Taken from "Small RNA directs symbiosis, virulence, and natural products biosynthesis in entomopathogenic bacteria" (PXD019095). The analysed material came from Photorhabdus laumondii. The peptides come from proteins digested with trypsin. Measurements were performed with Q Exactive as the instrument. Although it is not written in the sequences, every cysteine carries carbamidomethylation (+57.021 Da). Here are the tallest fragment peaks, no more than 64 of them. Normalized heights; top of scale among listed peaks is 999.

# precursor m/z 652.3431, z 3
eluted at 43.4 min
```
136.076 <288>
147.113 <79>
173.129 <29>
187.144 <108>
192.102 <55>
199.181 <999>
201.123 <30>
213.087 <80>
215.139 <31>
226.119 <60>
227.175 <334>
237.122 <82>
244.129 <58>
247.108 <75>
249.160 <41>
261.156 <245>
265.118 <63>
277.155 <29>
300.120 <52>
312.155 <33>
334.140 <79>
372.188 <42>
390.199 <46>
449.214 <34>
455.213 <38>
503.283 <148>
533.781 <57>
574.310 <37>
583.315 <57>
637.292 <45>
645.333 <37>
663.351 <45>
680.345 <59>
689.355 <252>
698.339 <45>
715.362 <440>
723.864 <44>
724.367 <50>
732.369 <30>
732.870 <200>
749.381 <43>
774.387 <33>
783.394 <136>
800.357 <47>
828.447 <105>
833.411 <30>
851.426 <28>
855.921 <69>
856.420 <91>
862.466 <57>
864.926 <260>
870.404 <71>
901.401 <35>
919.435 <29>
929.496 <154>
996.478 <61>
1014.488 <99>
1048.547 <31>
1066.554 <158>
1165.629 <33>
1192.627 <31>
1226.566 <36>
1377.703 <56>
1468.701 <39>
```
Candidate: LIYTSPDVHTIPDLENK (0.99)
PTMs: none
Cleavages seen: 12 of 16
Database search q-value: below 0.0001
Organism: Photorhabdus laumondii
Neutral mass: 1954.007 Da
Residues the ladder does not order: Y3-T4, P6-D7, P12-D13
Explained peaks: immonium Y at 136.076 | y1+ at 147.113 | int(TI-CO) at 187.144 | a2+ at 199.181 | int(PD) at 213.087 | int(TI) at 215.139 | b2+ at 227.175 | int(YT-CO) at 237.122 | y2-NH3+ at 244.129 | int(YT-H2O) at 247.108 | int(IY-CO) at 249.160 | y2+ at 261.156 | int(YT) at 265.118 | int(IY) at 277.155 | int(SPD) at 300.120 | int(PDV) at 312.155 | y3-H2O+ at 372.188 | y3+ at 390.199 | int(PDVH) at 449.214 | int(PDLE) at 455.213 | y4+ at 503.283 | y9++ at 533.781 | y10-H2O++ at 574.310 | y10++ at 583.315 | int(PDVHTI) at 663.351 | y12-H2O++ at 680.345 | y12++ at 689.355 | y6-NH3+ at 698.339 | y6+ at 715.362 | y13-H2O++ at 723.864 | y13-H2O++ iso1 at 724.367 | y13++ at 732.870 | y7+ at 828.447 | y15-H2O++ at 855.921 | y15-NH3++ at 856.420 | y15++ at 864.926 | y8+ at 929.496 | y9-H2O+ at 1048.547 | y9+ at 1066.554 | y10+ at 1165.629 | y12+ at 1377.703